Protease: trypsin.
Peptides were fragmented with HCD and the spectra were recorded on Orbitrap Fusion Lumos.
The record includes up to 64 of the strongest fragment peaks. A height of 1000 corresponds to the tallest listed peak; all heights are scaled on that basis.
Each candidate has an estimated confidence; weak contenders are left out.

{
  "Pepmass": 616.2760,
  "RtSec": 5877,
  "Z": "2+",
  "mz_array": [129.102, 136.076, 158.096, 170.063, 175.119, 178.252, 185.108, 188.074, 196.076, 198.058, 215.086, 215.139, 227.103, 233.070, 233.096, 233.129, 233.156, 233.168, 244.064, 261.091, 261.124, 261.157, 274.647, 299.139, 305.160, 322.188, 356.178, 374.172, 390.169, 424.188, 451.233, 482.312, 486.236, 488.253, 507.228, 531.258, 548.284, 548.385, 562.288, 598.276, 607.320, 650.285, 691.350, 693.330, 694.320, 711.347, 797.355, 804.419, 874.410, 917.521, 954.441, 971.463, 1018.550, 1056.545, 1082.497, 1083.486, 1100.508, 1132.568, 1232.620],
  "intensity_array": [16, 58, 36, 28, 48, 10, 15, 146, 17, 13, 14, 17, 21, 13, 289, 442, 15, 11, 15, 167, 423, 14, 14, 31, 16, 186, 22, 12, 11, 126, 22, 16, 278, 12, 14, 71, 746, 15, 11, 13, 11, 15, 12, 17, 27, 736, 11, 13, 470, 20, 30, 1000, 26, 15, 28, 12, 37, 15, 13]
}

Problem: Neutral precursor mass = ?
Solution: The value is 1230.537 Da, the product of (m/z − 1.00728) and 2.

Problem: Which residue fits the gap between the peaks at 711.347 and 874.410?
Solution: The step is 163.063; tyrosine (Y) has residue mass 163.063 and matches it.

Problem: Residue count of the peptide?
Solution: The peptide is 9 residues long.

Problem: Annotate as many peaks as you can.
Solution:
m/z 175.119: y1 +R
m/z 322.188: y2 +F
m/z 451.233: y3 +E
m/z 548.284: y4 +P
m/z 274.647: y4^2
m/z 711.347: y5 +Y
m/z 356.178: y5^2
m/z 874.410: y6 +Y
m/z 971.463: y7 +P
m/z 486.236: y7^2
m/z 1100.508: y8 +E
m/z 261.091: b2 +ME
m/z 305.160: y2-NH3
m/z 531.258: y4-NH3
m/z 693.330: y5-H2O
m/z 694.320: y5-NH3
m/z 954.441: y7-NH3
m/z 1082.497: y8-H2O
m/z 1083.486: y8-NH3
m/z 233.096: a2
m/z 227.103: internal EP
m/z 233.129: internal PY-CO
m/z 261.124: internal PY
m/z 374.172: internal PEF
m/z 390.169: internal EPY
m/z 424.188: internal PYY
m/z 650.285: internal PYYPE
m/z 797.355: internal PYYPEF
m/z 136.076: immonium Y

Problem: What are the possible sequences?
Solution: {"MEPYYPEFR": 0.99}

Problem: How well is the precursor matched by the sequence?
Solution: Calculation gives m/z 616.2762, hence an error of -0.4 ppm.

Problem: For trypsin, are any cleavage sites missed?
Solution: None.

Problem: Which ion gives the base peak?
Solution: The ion at m/z 971.463 is y7, corresponding to the last 7 residues (PYYPEFR), charge 1+.

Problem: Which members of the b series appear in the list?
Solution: b2.